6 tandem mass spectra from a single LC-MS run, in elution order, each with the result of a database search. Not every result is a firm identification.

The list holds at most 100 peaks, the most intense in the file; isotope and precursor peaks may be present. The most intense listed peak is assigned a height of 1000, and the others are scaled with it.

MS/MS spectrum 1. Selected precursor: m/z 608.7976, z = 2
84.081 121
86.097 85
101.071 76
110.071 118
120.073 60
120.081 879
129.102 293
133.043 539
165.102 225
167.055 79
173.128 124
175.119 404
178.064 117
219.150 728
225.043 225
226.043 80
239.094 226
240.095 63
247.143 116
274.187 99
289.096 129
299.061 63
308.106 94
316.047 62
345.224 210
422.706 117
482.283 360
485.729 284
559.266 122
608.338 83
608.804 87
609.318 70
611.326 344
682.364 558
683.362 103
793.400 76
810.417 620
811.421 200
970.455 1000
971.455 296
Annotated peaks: 101.071: imm(Q), 110.071: imm(H), 120.081: imm(F), 133.043: imm(C(cam)), 175.119: y1, 219.150: a2, 247.143: b2, 274.187: y2, 289.096: internal C(cam)Q, 308.106: internal FC(cam), 345.224: y3, 482.283: y4, 485.729: y8++, 559.266: y9++, 611.326: y5, 682.364: y6, 683.362: y6 isotope, 793.400: y7-NH3, 810.417: y7, 811.421: y7 isotope, 970.455: y8, 971.455: y8 isotope
Top candidate: VFC(cam)QAEHAVR
How sure: moderate, 75%

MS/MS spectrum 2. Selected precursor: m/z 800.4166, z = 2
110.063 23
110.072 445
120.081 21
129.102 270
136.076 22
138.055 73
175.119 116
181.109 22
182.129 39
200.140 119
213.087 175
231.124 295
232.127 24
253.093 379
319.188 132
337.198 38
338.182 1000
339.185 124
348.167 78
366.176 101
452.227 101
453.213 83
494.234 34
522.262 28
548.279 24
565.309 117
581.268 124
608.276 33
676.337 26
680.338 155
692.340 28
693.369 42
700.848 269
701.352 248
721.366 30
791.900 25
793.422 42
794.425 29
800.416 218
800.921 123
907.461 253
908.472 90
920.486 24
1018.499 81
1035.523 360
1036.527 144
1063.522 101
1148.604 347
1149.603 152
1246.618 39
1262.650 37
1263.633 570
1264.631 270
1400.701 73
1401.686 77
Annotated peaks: 136.076: imm(Y), 175.119: y1, 452.227: y3, 548.279: y4-NH3, 565.309: y4, 676.337: b7-NH3, 680.338: y5, 791.900: precursor-NH3++, 907.461: y8, 908.472: y8 isotope, 920.486: b10, 1018.499: b11-NH3, 1035.523: b11, 1036.527: b11 isotope, 1148.604: b12, 1149.603: b12 isotope
Top candidate: GRPPPGMAGVDIYNR
How sure: weak, 45%

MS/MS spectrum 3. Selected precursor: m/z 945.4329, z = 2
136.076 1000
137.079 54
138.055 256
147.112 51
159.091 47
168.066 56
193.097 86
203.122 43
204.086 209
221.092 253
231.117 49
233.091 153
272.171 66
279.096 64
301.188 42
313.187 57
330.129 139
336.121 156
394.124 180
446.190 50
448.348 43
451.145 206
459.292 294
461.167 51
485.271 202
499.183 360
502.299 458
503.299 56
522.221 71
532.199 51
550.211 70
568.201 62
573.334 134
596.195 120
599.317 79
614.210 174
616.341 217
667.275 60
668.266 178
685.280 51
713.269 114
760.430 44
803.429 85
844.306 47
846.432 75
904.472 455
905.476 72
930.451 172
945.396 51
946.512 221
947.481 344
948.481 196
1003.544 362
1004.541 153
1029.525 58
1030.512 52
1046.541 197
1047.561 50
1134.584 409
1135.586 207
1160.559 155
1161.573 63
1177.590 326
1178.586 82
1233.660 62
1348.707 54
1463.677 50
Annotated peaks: 136.076: imm(Y), 137.079: imm(Y) isotope, 147.112: y1, 193.097: a2, 203.122: internal VM-CO, 221.092: b2, 231.117: internal VM, 279.096: internal YD, 301.188: y2-NH3, 330.129: internal DDV, 336.121: internal GYD, 394.124: internal YDD, 446.190: internal TTEN, 451.145: internal GYDD, 461.167: internal DDVM, 485.271: y4-NH3, 499.183: b4, 502.299: y4, 503.299: y4 isotope, 596.195: b5-H2O, 599.317: y5-NH3, 614.210: b5, 616.341: y5, 846.432: y7, 930.451: y8-NH3, 947.481: y8, 948.481: y8 isotope, 1029.525: y9-NH3, 1046.541: y9, 1160.559: y10-NH3, 1177.590: y10, 1178.586: y10 isotope
Top candidate: YGYDDVMVTTENPSK(carb)K
How sure: strong, 85%
PTMs: carbamylation on K15; Precursor mass error: -0.0 ppm; Protein's organism: Dreissena polymorpha

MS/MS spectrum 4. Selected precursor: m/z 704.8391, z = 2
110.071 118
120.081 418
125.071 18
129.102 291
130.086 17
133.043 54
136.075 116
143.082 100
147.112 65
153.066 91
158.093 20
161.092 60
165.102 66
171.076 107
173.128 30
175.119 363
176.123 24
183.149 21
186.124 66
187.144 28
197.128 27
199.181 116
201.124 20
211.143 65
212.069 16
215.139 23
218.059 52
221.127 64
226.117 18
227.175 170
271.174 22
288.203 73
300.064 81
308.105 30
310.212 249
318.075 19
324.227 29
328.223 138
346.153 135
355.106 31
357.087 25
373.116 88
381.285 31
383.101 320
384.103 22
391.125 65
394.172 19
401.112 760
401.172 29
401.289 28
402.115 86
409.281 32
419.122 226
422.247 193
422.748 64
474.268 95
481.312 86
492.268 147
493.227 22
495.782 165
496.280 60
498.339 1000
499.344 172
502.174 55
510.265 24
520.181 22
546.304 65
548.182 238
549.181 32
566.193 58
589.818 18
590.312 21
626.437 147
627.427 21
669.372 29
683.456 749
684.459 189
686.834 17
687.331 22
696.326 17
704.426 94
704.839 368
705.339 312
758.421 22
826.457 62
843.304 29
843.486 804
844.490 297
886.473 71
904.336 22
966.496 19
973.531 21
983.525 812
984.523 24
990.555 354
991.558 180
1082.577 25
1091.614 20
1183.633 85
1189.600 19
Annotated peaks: 120.081: imm(F), 133.043: imm(C(cam)), 158.093: y1-NH3, 175.119: y1, 176.123: y1 isotope, 183.149: internal PL-CO, 186.124: internal GK, 199.181: internal LL-CO, 211.143: internal PL, 218.059: internal C(cam)G, 227.175: internal LL, 271.174: y2-NH3, 288.203: y2, 300.064: b3-H2O, 308.105: internal FC(cam), 318.075: b3, 324.227: internal PLL, 346.153: internal C(cam)GK, 391.125: a4, 401.112: b4-H2O, 401.289: y3, 402.115: b4-H2O isotope, 419.122: b4, 422.247: y7++, 422.748: y7++ isotope, 481.312: y4-NH3, 495.782: y8++, 496.280: y8++ isotope, 498.339: y4, 499.344: y4 isotope, 546.304: y9++, 548.182: b5-H2O, 549.181: b5-H2O isotope, 566.193: b5, 589.818: y10++, 626.437: y5, 683.456: y6, 684.459: y6 isotope, 696.326: precursor-NH3++, 704.839: precursor++, 705.339: precursor++ isotope, 826.457: y7-NH3, 843.486: y7, 844.490: y7 isotope, 973.531: y8-NH3, 990.555: y8, 991.558: y8 isotope
Top candidate: C(pyrocam)SSTFC(cam)GKPLLR
How sure: moderate, 75%

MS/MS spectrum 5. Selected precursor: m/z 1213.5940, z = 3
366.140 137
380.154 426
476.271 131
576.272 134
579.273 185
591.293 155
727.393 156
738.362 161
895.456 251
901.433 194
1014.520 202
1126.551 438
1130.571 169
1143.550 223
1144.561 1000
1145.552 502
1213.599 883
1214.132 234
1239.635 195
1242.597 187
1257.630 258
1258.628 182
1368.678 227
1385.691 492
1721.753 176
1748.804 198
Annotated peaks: 476.271: y4, 591.293: y5, 738.362: y6, 895.456: b16++, 901.433: y7, 1014.520: y8, 1126.551: y18++, 1143.550: y9, 1144.561: b11, 1239.635: b12-H2O, 1257.630: b12, 1258.628: b12 isotope, 1368.678: b24++, 1385.691: b13, 1748.804: y14
Top candidate: QSLRELASSGDIQKFEVDEDFVELYFDELSK at M+2
How sure: strong, 90%
PTMs: none; Protein's organism: Dreissena polymorpha

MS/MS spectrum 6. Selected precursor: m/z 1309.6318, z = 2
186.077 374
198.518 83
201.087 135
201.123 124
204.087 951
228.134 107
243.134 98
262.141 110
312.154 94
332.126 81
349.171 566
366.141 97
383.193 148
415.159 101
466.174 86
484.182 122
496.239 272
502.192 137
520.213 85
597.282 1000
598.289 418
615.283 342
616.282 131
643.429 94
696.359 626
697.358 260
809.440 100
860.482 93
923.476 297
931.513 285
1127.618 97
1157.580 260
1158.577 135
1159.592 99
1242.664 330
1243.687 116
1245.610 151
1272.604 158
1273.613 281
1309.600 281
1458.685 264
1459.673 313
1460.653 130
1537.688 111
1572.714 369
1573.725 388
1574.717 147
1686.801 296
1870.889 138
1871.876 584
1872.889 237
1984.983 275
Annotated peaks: 201.087: b2, 262.141: y2, 349.171: y3, 496.239: y4, 597.282: y5, 598.289: y5 isotope, 696.359: y6, 697.358: y6 isotope, 809.440: y7, 923.476: y8, 1157.580: y10, 1158.577: y10 isotope, 1272.604: y11
Top candidate: EAM(ox)KSILGQLN(deam)GSDSFNIVTFSDK
How sure: moderate, 80%
Other candidates: EAM(ox)KSILGQ(deam)LNGSDSFNIVTFSDK (very weak, 10%)
Protein's organism: Dreissena polymorpha

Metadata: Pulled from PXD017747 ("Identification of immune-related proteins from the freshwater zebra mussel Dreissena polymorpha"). The material is from Dreissena polymorpha. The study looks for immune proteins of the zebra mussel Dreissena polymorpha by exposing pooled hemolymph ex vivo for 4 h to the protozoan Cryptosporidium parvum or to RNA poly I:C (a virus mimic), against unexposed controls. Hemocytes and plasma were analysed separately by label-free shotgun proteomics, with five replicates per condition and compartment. Digestion enzyme: trypsin. For these measurements the instrument was Q Exactive HF.